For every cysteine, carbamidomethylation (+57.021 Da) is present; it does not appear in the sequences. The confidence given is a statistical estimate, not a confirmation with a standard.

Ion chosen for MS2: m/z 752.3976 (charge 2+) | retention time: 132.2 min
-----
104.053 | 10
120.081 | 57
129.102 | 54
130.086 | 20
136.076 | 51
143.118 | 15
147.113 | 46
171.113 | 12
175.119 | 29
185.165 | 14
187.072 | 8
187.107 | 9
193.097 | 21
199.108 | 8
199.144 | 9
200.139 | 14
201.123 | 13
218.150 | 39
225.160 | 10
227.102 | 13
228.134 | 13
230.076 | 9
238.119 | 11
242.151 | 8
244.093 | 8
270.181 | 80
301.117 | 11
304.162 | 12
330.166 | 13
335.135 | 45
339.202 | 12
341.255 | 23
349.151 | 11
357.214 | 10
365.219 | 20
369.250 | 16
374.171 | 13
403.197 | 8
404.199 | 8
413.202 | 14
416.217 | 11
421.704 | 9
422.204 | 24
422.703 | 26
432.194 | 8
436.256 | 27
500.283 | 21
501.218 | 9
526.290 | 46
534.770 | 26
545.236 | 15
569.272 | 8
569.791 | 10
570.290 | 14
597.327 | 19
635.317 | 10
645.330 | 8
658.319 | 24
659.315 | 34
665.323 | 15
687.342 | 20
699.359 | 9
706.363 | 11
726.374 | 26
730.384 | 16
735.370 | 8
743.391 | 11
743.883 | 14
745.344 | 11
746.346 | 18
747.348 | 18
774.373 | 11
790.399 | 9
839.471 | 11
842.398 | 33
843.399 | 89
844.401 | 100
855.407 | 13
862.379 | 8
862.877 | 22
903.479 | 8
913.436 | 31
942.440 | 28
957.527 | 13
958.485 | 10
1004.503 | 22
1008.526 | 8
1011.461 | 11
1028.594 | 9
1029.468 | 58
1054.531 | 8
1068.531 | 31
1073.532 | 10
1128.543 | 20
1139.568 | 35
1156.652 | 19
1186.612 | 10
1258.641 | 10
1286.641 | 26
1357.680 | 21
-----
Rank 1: TRELPELNDAFAK
Assignment confidence: very high, 99%
Formula: C66H106N18O22 | Monoisotopic mass: 1502.7729 Da | Mass error: +5.1 ppm | Bond coverage: 7 of 12 | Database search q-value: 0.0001 | Neutral mass: 1502.781 Da | Order taken from the database: T1-L4, P5-E6, N8-D9
What each peak is: imm. F = 120.081 | y1-H2O+ = 129.102 | y1+ = 147.113 | y2+ = 218.150 | b10+ = 1139.568 | b9+ = 1068.531 | y4+ = 436.256 | b11+ = 1286.641 | b9++ = 534.770 | b6+ = 726.374 | y9+ = 1004.503 | b12+ = 1357.680 | b4+ = 500.283 | y1-NH3+ = 130.086 | y3+ = 365.219 | y6+ = 665.323 | precursor-NH3++ = 743.883 | y2-H2O+ = 200.139 | b10++ = 570.290 | y2-NH3+ = 201.123 | b7+ = 839.471 | precursor-H2O++ = 743.391 | int(NDA) = 301.117 | a11+ = 1258.641

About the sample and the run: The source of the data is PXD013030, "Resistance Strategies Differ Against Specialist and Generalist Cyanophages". Experimental condition: organism: Synechococcus; treatment: cyanophage infection. Digested with trypsin. The instrument in this experiment was Q Exactive; ions were fragmented by HCD.